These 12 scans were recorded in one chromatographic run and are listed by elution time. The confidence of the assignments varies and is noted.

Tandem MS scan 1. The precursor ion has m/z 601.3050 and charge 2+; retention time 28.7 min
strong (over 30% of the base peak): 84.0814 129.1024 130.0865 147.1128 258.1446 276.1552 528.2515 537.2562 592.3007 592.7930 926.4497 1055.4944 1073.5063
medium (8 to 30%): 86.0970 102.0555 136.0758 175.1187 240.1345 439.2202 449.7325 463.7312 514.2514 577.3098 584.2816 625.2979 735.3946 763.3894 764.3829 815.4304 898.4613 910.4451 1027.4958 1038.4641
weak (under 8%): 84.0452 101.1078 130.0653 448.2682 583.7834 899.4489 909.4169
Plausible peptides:
1. KYREWYEK [very strong, 99%]
Matched intensity: 88%; Species: Homo sapiens; Order taken from the database: none
Annotated peaks: immonium E-H2O = 84.0452, immonium K-NH3 = 84.0814, a1 = 101.1078, immonium E = 102.0555, y1-H2O = 129.1024, y1-NH3 = 130.0865, immonium Y = 136.0758, y1 = 147.1128, y2-H2O = 258.1446, y2 = 276.1552, y3 = 439.2202, b3 = 448.2682, b6++ = 463.7312, b7++ = 528.2515, y7++ = 537.2562, b4 = 577.3098, prec-H2O++ = 592.3007, prec-NH3++ = 592.7930, y4 = 625.2979, a5 = 735.3946, b5 = 763.3894, a6 = 898.4613, y6 = 910.4451, b6 = 926.4497, a7 = 1027.4958, b7-NH3 = 1038.4641, b7 = 1055.4944, y7 = 1073.5063

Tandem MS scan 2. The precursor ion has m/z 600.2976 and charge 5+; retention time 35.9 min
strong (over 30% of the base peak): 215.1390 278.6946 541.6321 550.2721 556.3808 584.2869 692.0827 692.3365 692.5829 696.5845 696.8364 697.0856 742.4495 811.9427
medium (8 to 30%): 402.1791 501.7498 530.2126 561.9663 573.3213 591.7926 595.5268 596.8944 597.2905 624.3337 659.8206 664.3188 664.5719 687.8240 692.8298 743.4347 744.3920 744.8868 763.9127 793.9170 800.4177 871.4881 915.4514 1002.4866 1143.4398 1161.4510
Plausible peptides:
1. TLEENKEEEGSEPPKAETQEGEPIAKK [weak, 60%]
Annotated peaks: b2 = 215.1390, y5++ = 278.6946, y15+++ = 541.6321, y5 = 556.3808, prec-NH3^5 = 596.8944, int(PPKAET) = 624.3337, y7 = 742.4495, y15++ = 811.9427, y8 = 871.4881

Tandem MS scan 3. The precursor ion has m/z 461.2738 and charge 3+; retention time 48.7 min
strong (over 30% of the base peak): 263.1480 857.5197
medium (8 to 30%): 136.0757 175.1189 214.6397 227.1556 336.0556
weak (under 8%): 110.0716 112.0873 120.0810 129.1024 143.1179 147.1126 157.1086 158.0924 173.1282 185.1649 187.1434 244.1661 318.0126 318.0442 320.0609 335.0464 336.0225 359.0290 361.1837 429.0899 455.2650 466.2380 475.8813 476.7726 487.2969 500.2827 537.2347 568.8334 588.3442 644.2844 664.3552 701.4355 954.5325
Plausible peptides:
1. RRPN(+0.98)GVITGLAAR [very strong, 99%]
Matched intensity: 62%; Species: Homo sapiens; Order taken from the database: P3-N4, G5-V6, L10-A11
Annotated peaks: immonium R-NH3 = 112.0873, b2++ = 157.1086, y1-NH3 = 158.0924, y1 = 175.1189, b4++ = 263.1480, prec-H2O+++ = 455.2650, b9++ = 476.7726, y5 = 487.2969, b11++ = 568.8334, y6 = 588.3442, b6-NH3 = 664.3552, y7 = 701.4355, y9 = 857.5197, y10-H2O = 954.5325

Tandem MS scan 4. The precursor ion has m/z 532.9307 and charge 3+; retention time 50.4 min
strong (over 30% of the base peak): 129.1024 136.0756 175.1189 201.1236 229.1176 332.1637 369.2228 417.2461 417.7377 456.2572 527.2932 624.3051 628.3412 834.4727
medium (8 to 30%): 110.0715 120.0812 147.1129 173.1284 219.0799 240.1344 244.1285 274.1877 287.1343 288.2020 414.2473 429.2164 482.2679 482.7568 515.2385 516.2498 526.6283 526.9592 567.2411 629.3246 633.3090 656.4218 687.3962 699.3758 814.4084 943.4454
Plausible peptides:
1. M(+15.99)ALPPQEDATASPPR [very strong, 99%]
Matched intensity: 42%; Species: Homo sapiens; Order taken from the database: M1-A2, P5-Q6
Annotated peaks: y1 = 175.1189, b2 = 219.0799, int(ATA) = 244.1285, b3 = 332.1637, y3 = 369.2228, b4 = 429.2164, y4 = 456.2572, y5 = 527.2932, int(PPQED) = 567.2411, y12-H2O++ = 624.3051, y6 = 628.3412, y12++ = 633.3090, y7 = 699.3758, y8 = 814.4084, y9 = 943.4454

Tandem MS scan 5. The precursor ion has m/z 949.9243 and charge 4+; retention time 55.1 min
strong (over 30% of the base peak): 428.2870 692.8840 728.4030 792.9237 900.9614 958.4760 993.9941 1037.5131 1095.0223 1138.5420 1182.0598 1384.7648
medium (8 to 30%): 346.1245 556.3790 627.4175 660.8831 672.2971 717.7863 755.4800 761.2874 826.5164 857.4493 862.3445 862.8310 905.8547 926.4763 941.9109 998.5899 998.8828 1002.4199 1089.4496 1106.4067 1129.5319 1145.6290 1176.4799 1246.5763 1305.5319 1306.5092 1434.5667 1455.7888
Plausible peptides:
1. AEKPMDNSESSEESSDSADSEEAPAAM(+15.99)TAAQAKPALK [very strong, 99%]
Matched intensity: 94%; Species: Homo sapiens; Order taken from the database: A1-D6, N7-E9, P24-A26, T28-A29, P34-K37
Annotated peaks: int(SEE) = 346.1245, y4 = 428.2870, y5 = 556.3790, y6 = 627.4175, y14-CH4SO++ = 660.8831, b6 = 672.2971, y14++ = 692.8840, b13++ = 717.7863, y15++ = 728.4030, y7 = 755.4800, y16++ = 792.9237, y8 = 826.5164, y17++ = 857.4493, b16++ = 862.3445, y18++ = 900.9614, b17++ = 905.8547, y19-CH4SO++ = 926.4763, y19++ = 958.4760, y20++ = 993.9941, y10 = 998.5899, b19++ = 998.8828, b9 = 1002.4199, y21++ = 1037.5131, b10 = 1089.4496, y22++ = 1095.0223, y23-H2O++ = 1129.5319, y23++ = 1138.5420, y11 = 1145.6290, b11 = 1176.4799, y24++ = 1182.0598, y25++ = 1246.5763, b12 = 1305.5319, y14 = 1384.7648, b13 = 1434.5667, y15 = 1455.7888

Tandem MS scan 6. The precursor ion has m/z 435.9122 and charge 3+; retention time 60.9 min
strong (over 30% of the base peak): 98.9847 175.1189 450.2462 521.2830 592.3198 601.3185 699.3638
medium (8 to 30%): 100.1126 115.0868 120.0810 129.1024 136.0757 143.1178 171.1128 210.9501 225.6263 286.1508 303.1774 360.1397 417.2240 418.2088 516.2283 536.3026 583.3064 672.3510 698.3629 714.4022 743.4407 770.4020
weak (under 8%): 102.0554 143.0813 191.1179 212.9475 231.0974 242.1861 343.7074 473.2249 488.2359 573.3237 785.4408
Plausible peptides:
1. IKTEEIAAFQR [very strong, 99%]
Matched intensity: 62%; Species: Homo sapiens; Order taken from the database: I1-K2, T3-E5
Annotated peaks: immonium E = 102.0554, int(AA-CO) = 115.0868, immonium F = 120.0810, int(AA) = 143.0813, y1 = 175.1189, y3++ = 225.6263, int(TE) = 231.0974, b2 = 242.1861, y2-NH3 = 286.1508, y2 = 303.1774, int(TEE) = 360.1397, int(AAFQ) = 418.2088, y3 = 450.2462, int(TEEI) = 473.2249, int(KTEE) = 488.2359, y4 = 521.2830, a5 = 573.3237, b5-H2O = 583.3064, y5 = 592.3198, b5 = 601.3185, b6 = 714.4022, b7 = 785.4408

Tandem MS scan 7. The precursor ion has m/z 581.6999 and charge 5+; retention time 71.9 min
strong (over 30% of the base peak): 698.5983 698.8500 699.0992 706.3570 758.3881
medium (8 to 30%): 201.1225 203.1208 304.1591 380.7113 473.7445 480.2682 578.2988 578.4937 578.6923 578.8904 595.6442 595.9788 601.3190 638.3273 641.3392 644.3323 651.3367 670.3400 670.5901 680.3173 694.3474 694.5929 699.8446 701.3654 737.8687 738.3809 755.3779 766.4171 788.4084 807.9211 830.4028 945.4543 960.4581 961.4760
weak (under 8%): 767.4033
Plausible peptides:
1. INREQFWEQAKKEEELRKEEER [strong, 90%]
Matched intensity: 20%; Species: Homo sapiens; Order taken from the database: I1-Q5, Q9-K11, K12-E15, L16-E20, E21-R22
Annotated peaks: y2 = 304.1591, y7++ = 480.2682, prec-NH3^5 = 578.2988, y14+++ = 601.3190, b5 = 641.3392, y15+++ = 644.3323, y16+++ = 706.3570, y11++ = 737.8687, y17+++ = 755.3779, b6 = 788.4084

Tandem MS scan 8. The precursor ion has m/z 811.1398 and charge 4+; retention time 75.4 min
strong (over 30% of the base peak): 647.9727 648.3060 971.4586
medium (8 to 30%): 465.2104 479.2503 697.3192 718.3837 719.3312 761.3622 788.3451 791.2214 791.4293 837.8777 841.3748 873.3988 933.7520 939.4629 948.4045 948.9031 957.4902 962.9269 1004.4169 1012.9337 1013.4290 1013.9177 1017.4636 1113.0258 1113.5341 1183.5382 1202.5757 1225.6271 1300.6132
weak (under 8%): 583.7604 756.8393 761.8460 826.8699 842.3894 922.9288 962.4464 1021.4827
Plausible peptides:
1. FSGVAGEAPSNPSVPVAVSSGPGRGDADSHASM(+15.99)K [weak, 60%]
Annotated peaks: y20+++ = 647.9727, b7 = 648.3060, b8 = 719.3312, y16++ = 788.3451, y17++ = 837.8777, y18++ = 873.3988, y19++ = 922.9288, y20-CH4SO++ = 939.4629, y20-H2O++ = 962.4464, y20++ = 971.4586, b11 = 1017.4636, y23++ = 1113.0258, y23++ isotope = 1113.5341, b13-H2O = 1183.5382, b14 = 1300.6132

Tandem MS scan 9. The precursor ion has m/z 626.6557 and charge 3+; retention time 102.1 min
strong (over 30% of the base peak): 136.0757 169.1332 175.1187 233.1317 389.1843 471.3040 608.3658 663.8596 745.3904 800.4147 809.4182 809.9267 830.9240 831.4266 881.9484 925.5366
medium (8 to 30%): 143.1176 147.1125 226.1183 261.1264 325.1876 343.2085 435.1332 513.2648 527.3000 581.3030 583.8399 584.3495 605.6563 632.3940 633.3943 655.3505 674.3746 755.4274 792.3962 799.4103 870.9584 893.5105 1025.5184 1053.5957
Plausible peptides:
1. M(+15.99)LQYC(+57.02)LQGLFHPARK [very strong, 99%]
Matched intensity: 56%; Species: Homo sapiens; Order taken from the database: M1-L2, G8-L9, P12-R14
Annotated peaks: immonium Y = 136.0757, y1 = 147.1125, a2 = 233.1317, b2 = 261.1264, b3-CH4SO = 325.1876, b3 = 389.1843, y4 = 471.3040, y9++ = 527.3000, y10++ = 583.8399, y5 = 608.3658, y11-NH3++ = 655.3505, y11++ = 663.8596, y12++ = 745.3904, y6 = 755.4274, y13++ = 809.4182, y13++ isotope = 809.9267, y8 = 925.5366, y9 = 1053.5957

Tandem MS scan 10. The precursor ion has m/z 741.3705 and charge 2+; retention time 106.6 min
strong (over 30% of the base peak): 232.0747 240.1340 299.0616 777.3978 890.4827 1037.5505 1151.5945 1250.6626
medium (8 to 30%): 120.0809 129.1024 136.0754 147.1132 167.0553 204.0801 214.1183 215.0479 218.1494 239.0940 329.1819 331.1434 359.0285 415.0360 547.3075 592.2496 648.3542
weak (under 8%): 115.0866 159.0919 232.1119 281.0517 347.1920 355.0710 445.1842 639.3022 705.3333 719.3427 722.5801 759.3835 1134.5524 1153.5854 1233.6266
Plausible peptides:
1. AC(+57.02)VNFLETSLEAK [very strong, 99%]
Matched intensity: 70%; Species: Homo sapiens; Order taken from the database: A1-C2, S9-L10
Annotated peaks: immonium F = 120.0809, y1-H2O = 129.1024, y1 = 147.1132, a2 = 204.0801, int(VN) = 214.1183, y2 = 218.1494, b2 = 232.0747, y3-H2O = 329.1819, b3 = 331.1434, y3 = 347.1920, b4 = 445.1842, y5 = 547.3075, b5 = 592.2496, y6 = 648.3542, b6 = 705.3333, y7-H2O = 759.3835, y7 = 777.3978, y8 = 890.4827, y9 = 1037.5505, y10 = 1151.5945, y11-NH3 = 1233.6266, y11 = 1250.6626

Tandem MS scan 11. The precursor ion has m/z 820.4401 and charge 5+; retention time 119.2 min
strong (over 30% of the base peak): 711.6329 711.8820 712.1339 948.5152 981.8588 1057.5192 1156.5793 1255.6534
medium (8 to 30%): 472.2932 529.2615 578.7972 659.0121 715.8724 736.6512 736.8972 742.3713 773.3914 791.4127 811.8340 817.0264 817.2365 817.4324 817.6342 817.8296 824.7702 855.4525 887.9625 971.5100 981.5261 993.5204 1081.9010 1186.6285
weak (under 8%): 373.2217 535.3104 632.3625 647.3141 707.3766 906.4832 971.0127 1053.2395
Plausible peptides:
1. KAQDEGLLSDVVPFKVPGKDTVTKDNGIRPSSLEQMAK [strong, 90%]
Matched intensity: 58%; Species: Homo sapiens; Order taken from the database: K1-L7, S9-D10, P13-V16, P17-D20, T21-V22, T23-K24, N26-K38
Annotated peaks: int(PFK) = 373.2217, int(VPFK) = 472.2932, b10++ = 529.2615, b11++ = 578.7972, y18+++ = 659.0121, y13++ = 715.8724, b7 = 742.3713, y14++ = 773.3914, y22+++ = 791.4127, prec-NH3^5 = 817.0264, b8 = 855.4525, y16++ = 887.9625, y26+++ = 948.5152, y27+++ = 981.5261, y27+++ isotope = 981.8588, b10 = 1057.5192, y30+++ = 1081.9010, b11 = 1156.5793, y22++ = 1186.6285, b12 = 1255.6534

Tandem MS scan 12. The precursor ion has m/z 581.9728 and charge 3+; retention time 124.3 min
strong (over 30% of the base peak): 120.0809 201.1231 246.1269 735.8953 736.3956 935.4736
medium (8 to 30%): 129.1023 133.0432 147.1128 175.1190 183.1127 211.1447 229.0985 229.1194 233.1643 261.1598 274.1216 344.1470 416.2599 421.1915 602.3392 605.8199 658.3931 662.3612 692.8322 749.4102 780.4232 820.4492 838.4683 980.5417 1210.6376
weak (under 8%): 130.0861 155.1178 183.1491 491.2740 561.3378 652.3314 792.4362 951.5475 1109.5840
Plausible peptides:
1. C(+57.02)LFLTESLKQFTEK [very strong, 99%]
Matched intensity: 68%; Species: Homo sapiens; Order taken from the database: S7-L8, Q10-E13
Annotated peaks: immonium F = 120.0809, y1-H2O = 129.1023, y1-NH3 = 130.0861, a1 = 133.0432, y1 = 147.1128, int(SL-H2O) = 183.1127, int(SL) = 201.1231, int(LF-CO) = 233.1643, a2 = 246.1269, int(LF) = 261.1598, b2 = 274.1216, b3 = 421.1915, y10++ = 605.8199, y5 = 652.3314, y11++ = 662.3612, y12++ = 735.8953, y12++ isotope = 736.3956, y6 = 780.4232, y13++ = 792.4362, y8 = 980.5417, y9 = 1109.5840, y10 = 1210.6376

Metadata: Biological source: Homo sapiens. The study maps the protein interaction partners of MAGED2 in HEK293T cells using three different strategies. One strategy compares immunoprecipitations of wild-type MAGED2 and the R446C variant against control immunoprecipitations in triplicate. Conditions of this sample: strain: HEK293T; material: cells. Digestion was done with trypsin. Dissociation method: HCD.